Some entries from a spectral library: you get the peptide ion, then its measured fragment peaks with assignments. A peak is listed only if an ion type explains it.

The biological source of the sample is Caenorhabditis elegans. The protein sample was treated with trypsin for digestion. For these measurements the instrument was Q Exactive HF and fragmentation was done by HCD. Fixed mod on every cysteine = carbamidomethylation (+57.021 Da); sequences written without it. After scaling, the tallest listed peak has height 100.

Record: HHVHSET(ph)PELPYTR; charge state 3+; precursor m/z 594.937
| 175.119 | 19 | <y1>
| 199.108 | 10 | <int PE-CO>
| 209.140 | 4 | <int HV-CO>
| 227.102 | 20 | <int PE>
| 237.135 | 11 | <int HV>
| 256.130 | 11 | <b4 2+>
| 268.645 | 14 | <y4 2+>
| 275.125 | 28 | <b2>
| 299.646 | 8 | <b5 2+>
| 340.187 | 4 | <int PEL>
| 355.161 | 4 | <b6-H2O 2+>
| 356.183 | 24 | <b3-H2O>
| 364.167 | 8 | <b6 2+>
| 374.194 | 15 | <b3>
| 405.685 | 52 | <b7-H3PO4 2+>
| 438.237 | 13 | <y7 2+>
| 439.232 | 11 | <y3>
| 454.213 | 7 | <b8-H3PO4 2+>
| 479.753 | 9 | <y8-H3PO4 2+>
| 511.252 | 15 | <b4>
| 518.734 | 20 | <b9-H3PO4 2+>
| 536.283 | 100 | <y4>
| 562.280 | 17 | <precursor-H3PO4 3+>
| 562.614 | 20 | <precursor-H3PO4 3+ isotope>
| 567.725 | 4 | <b9 2+>
| 575.277 | 4 | <b10-H3PO4 2+>
| 649.367 | 30 | <y5>
| 656.321 | 8 | <y11-H3PO4 2+>
| 760.394 | 4 | <y6-H2O>
| 778.412 | 16 | <y6>
| 810.362 | 16 | <b7-H3PO4>
| 875.463 | 51 | <y7>
| 958.496 | 12 | <y8-H3PO4>
| 1036.464 | 3 | <b9-H3PO4>
| 1174.574 | 8 | <y10-H3PO4>
Probability correct: 99%